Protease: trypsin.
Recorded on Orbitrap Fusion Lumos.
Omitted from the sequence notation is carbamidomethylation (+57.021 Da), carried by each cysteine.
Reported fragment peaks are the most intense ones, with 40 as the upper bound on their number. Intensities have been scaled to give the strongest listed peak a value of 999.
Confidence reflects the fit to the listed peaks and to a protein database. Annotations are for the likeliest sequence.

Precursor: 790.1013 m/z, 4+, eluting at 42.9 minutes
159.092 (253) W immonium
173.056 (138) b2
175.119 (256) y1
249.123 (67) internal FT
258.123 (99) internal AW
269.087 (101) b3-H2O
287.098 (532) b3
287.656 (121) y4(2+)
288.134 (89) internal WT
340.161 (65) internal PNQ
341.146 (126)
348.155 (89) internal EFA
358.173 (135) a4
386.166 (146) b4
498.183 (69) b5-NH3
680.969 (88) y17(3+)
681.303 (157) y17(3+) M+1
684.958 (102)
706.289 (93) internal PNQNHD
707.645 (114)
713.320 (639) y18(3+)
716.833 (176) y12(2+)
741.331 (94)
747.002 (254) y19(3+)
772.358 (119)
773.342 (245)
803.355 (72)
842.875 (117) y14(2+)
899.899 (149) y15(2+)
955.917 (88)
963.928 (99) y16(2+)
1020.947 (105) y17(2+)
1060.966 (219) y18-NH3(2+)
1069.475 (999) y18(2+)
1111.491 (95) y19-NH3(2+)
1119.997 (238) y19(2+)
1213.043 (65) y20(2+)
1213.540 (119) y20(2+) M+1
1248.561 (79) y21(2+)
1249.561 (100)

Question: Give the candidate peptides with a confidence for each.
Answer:
1. DGNVEFAWTPNQNHDFTAGYGFDRQDR: confident